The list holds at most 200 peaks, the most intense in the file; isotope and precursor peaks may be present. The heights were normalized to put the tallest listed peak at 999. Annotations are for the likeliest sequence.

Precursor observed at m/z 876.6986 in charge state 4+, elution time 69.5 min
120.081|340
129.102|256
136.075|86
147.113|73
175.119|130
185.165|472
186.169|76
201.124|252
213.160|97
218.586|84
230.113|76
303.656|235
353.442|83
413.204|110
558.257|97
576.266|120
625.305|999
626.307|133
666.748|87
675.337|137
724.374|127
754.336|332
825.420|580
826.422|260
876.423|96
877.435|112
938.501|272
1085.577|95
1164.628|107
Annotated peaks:
y1 +R: 175.119
y5: 625.305
y6 +V: 724.374
y7 +T: 825.420
y8 +L: 938.501
y9 +F: 1085.577
b2 +LV: 213.160
a2: 185.165
internal SL: 201.124
internal PDSL: 413.204
internal PDSLY: 576.266
internal PDSLYV: 675.337
F immonium: 120.081
Y immonium: 136.075
a2 13C: 186.169
y5 13C: 626.307
y7 13C: 826.422
Shortlist:
1. LVPDSLYVPFKEPSQSLLEEM[+15.9949]FLTVPESHR | 0.60
Observed mass: 3502.765 Da

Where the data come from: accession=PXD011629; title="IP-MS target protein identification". The protein sample was treated with trypsin for digestion. Fragmentation used: HCD.